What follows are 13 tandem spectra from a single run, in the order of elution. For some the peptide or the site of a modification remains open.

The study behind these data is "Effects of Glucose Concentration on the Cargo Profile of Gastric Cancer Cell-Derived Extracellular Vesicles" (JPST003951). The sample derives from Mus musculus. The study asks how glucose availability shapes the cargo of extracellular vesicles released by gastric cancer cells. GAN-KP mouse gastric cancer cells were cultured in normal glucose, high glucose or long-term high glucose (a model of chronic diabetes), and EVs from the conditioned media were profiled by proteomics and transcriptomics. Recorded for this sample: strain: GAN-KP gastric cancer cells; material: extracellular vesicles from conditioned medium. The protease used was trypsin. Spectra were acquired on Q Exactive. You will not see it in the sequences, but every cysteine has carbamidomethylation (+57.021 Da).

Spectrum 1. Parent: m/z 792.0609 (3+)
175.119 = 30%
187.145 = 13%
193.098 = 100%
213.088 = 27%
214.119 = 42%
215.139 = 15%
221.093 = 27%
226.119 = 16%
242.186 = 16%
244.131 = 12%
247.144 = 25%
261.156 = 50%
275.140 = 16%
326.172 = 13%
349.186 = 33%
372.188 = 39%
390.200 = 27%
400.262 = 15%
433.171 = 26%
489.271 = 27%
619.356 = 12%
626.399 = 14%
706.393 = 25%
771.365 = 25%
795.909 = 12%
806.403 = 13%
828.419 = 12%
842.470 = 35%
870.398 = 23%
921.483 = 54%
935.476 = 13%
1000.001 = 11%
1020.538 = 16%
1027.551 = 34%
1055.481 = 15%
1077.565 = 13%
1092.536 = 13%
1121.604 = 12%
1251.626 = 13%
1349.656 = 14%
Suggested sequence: GVGYETILKEQTGQSM[+15.9949]FVENK
Match confidence: 0.90
Elemental formula: C103H164N26O36S | Precursor mass error: +3.6 ppm | Bond coverage: 7 of 20 | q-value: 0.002 | Species: Mus musculus | Observed mass: 2373.161 Da
Fragment assignments:
- 261.156: y2
- 214.119: b3
- 372.188: y3-18
- 390.200: y3
- 489.271: y4
- 771.365: y13^2
- 870.398: y7
- 1055.481: y9
- 1092.536: y10-64
- 806.403: y7-64
- 244.131: y2-17

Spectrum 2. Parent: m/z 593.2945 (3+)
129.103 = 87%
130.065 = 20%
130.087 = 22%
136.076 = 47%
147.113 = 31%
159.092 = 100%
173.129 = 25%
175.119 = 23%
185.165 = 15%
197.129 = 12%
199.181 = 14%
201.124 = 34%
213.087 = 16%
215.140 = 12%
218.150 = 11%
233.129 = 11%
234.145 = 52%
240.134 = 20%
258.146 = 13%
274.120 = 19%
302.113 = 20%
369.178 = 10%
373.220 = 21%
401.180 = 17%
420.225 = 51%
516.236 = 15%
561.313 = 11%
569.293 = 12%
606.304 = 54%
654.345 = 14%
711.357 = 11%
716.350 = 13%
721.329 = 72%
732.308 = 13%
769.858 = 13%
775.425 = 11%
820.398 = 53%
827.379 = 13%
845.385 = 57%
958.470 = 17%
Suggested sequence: LSEKEEEIVDWWSK
Match confidence: 0.99
Elemental formula: C81H120N18O27 | Precursor mass error: +2.6 ppm | Bond coverage: 9 of 13 | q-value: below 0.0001 | Species: Mus musculus | Observed mass: 1776.862 Da
Fragment assignments:
- 159.092: imm W
- 129.103: y1-18
- 721.329: y5
- 845.385: b7
- 606.304: y4
- 820.398: y6
- 234.145: y2
- 420.225: y3
- 201.124: b2
- 147.113: y1
- 173.129: a2
- 130.087: y1-17
- 302.113: internal DW
- 240.134: internal EK-18
- 274.120: internal WS
- 958.470: b8
- 401.180: internal VDW
- 827.379: b7-18
- 258.146: internal EK
- 716.350: b6
- 569.293: b5-18

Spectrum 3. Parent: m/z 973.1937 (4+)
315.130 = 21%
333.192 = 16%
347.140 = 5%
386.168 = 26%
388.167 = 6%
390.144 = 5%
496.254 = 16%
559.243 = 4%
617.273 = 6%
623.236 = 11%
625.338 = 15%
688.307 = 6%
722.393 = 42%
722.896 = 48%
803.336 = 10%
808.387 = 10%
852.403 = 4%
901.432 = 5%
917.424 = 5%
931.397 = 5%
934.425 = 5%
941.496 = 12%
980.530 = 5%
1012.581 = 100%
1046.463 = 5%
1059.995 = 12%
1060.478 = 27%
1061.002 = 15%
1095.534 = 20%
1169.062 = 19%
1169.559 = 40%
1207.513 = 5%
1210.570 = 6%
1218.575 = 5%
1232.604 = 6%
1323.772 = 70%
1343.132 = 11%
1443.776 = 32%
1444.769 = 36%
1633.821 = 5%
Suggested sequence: VQCTQADQEFSCVFAGDPTDCLKHDKDQIYWK
Match confidence: 0.90
Elemental formula: C168H249N45O56S3 | Precursor mass error: +7.1 ppm | Bond coverage: 15 of 31 | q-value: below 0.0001 | Species: Mus musculus | Observed mass: 3888.746 Da
Fragment assignments:
- 1169.559: y19^2 iso1
- 315.130: internal QAD
- 1095.534: y8
- 1169.062: y19^2
- 333.192: y2
- 496.254: y3
- 1059.995: y17^2
- 803.336: b7
- 1232.604: y9
- 388.167: b3
- 688.307: b6
- 617.273: b5
- 347.140: internal SCV
- 1207.513: b10
- 390.144: internal QCT
- 1218.575: y20^2
- 1633.821: y12
- 980.530: y7
- 931.397: b8

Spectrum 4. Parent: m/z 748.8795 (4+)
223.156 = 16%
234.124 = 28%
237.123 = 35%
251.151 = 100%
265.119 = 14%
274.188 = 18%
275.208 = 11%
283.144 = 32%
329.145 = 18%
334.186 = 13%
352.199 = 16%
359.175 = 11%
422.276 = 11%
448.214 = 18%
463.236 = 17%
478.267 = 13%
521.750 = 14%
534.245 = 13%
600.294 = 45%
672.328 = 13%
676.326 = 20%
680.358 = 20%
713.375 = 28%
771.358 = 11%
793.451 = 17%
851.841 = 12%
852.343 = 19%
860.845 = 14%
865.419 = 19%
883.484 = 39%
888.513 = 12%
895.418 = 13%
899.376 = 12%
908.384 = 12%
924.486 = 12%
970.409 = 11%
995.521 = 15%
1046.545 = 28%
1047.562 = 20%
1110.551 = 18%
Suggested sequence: FYNHPVHFVFHDTKLDAMLEEFKK
Match confidence: 0.90
Elemental formula: C142H202N34O36S | Precursor mass error: +4.9 ppm | Bond coverage: 9 of 23 | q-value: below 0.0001 | Species: Mus musculus | Observed mass: 2991.489 Da
Fragment assignments:
- 283.144: a2
- 680.358: y5
- 448.214: b7^2
- 1110.551: y9
- 793.451: y6
- 995.521: y8
- 521.750: b8^2
- 334.186: internal HPV
- 895.418: b7
- 924.486: y7
- 422.276: y3
- 275.208: y2

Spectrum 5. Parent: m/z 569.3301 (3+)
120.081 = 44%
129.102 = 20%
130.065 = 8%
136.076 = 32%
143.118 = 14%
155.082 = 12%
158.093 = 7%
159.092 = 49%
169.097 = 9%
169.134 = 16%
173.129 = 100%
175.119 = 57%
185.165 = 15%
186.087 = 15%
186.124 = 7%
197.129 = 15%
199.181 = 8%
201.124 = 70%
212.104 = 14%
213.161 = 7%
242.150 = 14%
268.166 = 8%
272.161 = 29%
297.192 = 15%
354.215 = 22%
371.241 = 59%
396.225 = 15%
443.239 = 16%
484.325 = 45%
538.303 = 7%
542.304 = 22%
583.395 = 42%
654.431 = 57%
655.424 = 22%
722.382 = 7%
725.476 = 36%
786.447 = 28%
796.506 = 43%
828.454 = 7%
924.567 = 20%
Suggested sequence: SLAWGPGLQAAAVLPVR
Match confidence: 0.99
Elemental formula: C79H128N22O20 | Precursor mass error: +0.6 ppm | Bond coverage: 10 of 16 | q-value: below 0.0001 | Species: Mus musculus | Observed mass: 1704.968 Da
Fragment assignments:
- 173.129: a2
- 201.124: b2
- 371.241: y3
- 654.431: y6
- 175.119: y1
- 159.092: imm W
- 484.325: y4
- 796.506: y8
- 583.395: y5
- 725.476: y7
- 272.161: b3
- 354.215: y3-17
- 924.567: y9
- 169.134: internal PV-28
- 396.225: internal PGLQ
- 197.129: internal PV
- 185.165: internal VL-28
- 212.104: internal GPG
- 242.150: internal LQ
- 155.082: internal GP
- 268.166: internal PGL
- 538.303: internal PGLQAA
- 158.093: y1-17
- 186.124: y3^2
- 213.161: internal VL

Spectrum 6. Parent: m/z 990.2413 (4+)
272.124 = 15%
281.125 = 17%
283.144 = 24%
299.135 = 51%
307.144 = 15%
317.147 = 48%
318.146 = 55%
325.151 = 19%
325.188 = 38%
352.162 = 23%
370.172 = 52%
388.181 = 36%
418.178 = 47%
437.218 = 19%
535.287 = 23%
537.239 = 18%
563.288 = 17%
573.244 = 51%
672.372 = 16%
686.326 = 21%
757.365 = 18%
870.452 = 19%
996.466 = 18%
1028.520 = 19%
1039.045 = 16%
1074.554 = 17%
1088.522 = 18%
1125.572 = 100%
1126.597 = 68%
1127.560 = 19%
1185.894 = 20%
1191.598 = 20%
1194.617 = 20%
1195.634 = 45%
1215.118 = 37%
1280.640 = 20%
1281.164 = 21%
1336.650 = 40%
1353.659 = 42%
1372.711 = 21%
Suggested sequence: ASSAAPGYFAEYALGSDLHQDGGLLLNNPSALALHECK
Match confidence: 0.90
Elemental formula: C174H265N47O57S | Precursor mass error: +9.0 ppm | Bond coverage: 10 of 37 | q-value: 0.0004 | Species: Mus musculus | Observed mass: 3956.936 Da
Fragment assignments:
- 1125.572: y10
- 318.146: internal PGY
- 370.172: b5-18
- 299.135: b4-18
- 573.244: y4
- 317.147: b4
- 418.178: y3-18
- 1353.659: y12
- 388.181: b5
- 686.326: y5
- 870.452: y7
- 1028.520: y9
- 757.365: y6
- 563.288: y10^2
- 307.144: y2

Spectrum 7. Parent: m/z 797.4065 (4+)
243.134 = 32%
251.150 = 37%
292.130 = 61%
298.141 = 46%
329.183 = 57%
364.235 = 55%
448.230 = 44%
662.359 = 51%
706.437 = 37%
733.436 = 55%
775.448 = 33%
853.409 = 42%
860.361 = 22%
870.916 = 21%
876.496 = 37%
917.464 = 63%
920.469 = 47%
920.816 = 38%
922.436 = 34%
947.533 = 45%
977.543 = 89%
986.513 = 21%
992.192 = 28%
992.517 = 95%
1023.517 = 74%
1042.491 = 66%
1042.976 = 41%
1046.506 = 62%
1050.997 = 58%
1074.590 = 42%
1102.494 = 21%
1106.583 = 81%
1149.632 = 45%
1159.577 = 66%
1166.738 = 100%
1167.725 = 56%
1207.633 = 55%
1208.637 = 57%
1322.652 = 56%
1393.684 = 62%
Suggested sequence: IHLIQQVDMAAQVASGMAYLESQNYIHR
Match confidence: 0.90
Elemental formula: C139H220N40O42S2 | Precursor mass error: +6.9 ppm | Bond coverage: 9 of 27 | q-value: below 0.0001 | Observed mass: 3185.597 Da
Fragment assignments:
- 1159.577: y9
- 917.464: y7
- 1046.506: y8
- 1393.684: y11
- 1322.652: y10
- 733.436: b6
- 364.235: b3
- 947.533: b8
- 251.150: b2

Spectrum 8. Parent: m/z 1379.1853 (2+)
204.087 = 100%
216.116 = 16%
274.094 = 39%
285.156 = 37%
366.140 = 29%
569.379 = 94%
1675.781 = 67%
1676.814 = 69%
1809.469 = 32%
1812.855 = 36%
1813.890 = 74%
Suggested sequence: GQVITFLDAHCECTAGWLEPLLAR
Match confidence: 0.60
Other possibilities: something else 0.40
Observed mass: 2756.356 Da
Fragment assignments:
- 569.379: y5
- 1675.781: y14
- 285.156: b3
- 1812.855: y15

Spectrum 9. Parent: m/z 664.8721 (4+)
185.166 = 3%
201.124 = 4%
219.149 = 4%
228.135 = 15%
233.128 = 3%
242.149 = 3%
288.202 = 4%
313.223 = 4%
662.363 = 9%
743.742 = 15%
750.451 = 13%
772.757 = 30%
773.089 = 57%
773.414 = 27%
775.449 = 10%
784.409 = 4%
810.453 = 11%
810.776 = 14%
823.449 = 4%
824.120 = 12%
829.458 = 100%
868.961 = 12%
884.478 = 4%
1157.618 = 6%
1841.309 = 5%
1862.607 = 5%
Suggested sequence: AVGLSGTFRAFLSSRLQDLYSIVR
Match confidence: 0.90
Elemental formula: C120H194N34O34 | Precursor mass error: +3.6 ppm | Bond coverage: 7 of 23 | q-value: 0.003 | Species: Mus musculus | Observed mass: 2655.459 Da
Fragment assignments:
- 829.458: y22^3
- 773.089: y20^3 iso1
- 772.757: y20^3
- 228.135: b3
- 743.742: y19^3
- 750.451: y6
- 810.453: y21^3
- 775.449: y13^2
- 201.124: internal LS
- 823.449: b16-18^2
- 884.478: y15^2
- 242.149: internal LQ

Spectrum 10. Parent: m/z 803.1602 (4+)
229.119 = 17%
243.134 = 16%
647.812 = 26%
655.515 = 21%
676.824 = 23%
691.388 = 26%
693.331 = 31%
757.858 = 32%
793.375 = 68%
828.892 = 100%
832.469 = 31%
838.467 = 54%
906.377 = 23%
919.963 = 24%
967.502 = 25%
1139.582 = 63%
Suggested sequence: YQHFLRDPQEAEAALSTLTAEFQQFLR
Match confidence: 0.90
Elemental formula: C145H217N39O44 | Precursor mass error: +5.5 ppm | Bond coverage: 8 of 26 | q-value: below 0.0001 | Species: Mus musculus | Observed mass: 3208.612 Da
Fragment assignments:
- 828.892: b14^2
- 793.375: b13^2
- 1139.582: y9
- 838.467: y6
- 757.858: b12^2
- 693.331: b11^2
- 691.388: y5
- 967.502: y7

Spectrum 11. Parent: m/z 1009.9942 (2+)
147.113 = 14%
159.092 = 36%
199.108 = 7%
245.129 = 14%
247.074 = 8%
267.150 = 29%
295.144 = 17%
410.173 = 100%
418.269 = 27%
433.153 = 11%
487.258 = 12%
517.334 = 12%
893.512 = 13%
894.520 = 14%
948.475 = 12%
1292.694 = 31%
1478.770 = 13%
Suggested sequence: FFDMWGGDVAPFIEFLK
Match confidence: 0.90
Elemental formula: C100H135N19O24S | Precursor mass error: +4.5 ppm | Bond coverage: 6 of 16 | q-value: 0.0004 | Species: Mus musculus | Observed mass: 2017.974 Da
Fragment assignments:
- 410.173: b3
- 159.092: imm W
- 1292.694: y12
- 267.150: a2
- 295.144: b2
- 245.129: internal PF
- 894.520: y7 iso1
- 147.113: y1
- 1478.770: y13
- 893.512: y7
- 487.258: internal PFIE
- 433.153: internal DMW
- 247.074: internal DM

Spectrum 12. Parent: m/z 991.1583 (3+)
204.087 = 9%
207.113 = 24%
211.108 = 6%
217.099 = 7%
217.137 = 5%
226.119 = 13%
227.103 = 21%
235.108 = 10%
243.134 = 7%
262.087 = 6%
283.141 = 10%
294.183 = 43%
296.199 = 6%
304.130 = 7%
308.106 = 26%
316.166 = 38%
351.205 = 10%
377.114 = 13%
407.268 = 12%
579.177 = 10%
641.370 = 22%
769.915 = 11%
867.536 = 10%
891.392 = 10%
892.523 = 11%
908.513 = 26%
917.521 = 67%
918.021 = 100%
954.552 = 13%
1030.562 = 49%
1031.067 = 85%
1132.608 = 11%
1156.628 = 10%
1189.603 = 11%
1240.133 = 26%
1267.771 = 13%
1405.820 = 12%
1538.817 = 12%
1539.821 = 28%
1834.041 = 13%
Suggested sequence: VSFCTDSDPEPQGFHTVLSLLSFLFK
Match confidence: 0.90
Elemental formula: C137H203N31O41S | Precursor mass error: +1.9 ppm | Bond coverage: 7 of 25 | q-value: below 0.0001 | Species: Mus musculus | Observed mass: 2970.453 Da
Fragment assignments:
- 918.021: y16^2 iso1
- 1031.067: y18^2 iso1
- 917.521: y16^2
- 1030.562: y18^2
- 294.183: y2
- 316.166: b3-18
- 908.513: y16-18^2
- 641.370: y5
- 377.114: internal CTD
- 1834.041: y16
- 1267.771: y11
- 407.268: y3
- 867.536: y7
- 283.141: internal PQG

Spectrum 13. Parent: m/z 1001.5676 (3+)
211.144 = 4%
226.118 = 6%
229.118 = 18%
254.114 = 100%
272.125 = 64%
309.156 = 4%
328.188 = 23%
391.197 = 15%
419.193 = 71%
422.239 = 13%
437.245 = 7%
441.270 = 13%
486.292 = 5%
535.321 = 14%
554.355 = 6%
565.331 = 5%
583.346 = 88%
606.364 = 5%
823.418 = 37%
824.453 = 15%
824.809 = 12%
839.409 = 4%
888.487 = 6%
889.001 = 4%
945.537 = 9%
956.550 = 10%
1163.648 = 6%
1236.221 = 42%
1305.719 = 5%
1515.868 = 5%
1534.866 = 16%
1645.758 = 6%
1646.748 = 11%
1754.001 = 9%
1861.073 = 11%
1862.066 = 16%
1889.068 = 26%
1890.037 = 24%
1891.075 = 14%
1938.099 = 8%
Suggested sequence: [+42.0106]-TQFLPPNLLALFAPRDPIPYLPPLEK
Match confidence: 0.90
Elemental formula: C146H224N32O36 | Precursor mass error: +4.3 ppm | Bond coverage: 8 of 25 | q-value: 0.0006 | Species: Mus musculus | Observed mass: 3001.681 Da
Fragment assignments:
- 254.114: b2-18
- 583.346: y5
- 419.193: b3
- 272.125: b2
- 1236.221: y22^2
- 1534.866: y13
- 391.197: a3
- 535.321: y9^2
- 422.239: internal LPPN
- 956.550: y8
- 486.292: y4
- 606.364: internal PPNLLA
- 565.331: y5-18
- 309.156: internal PPN
- 211.144: internal LP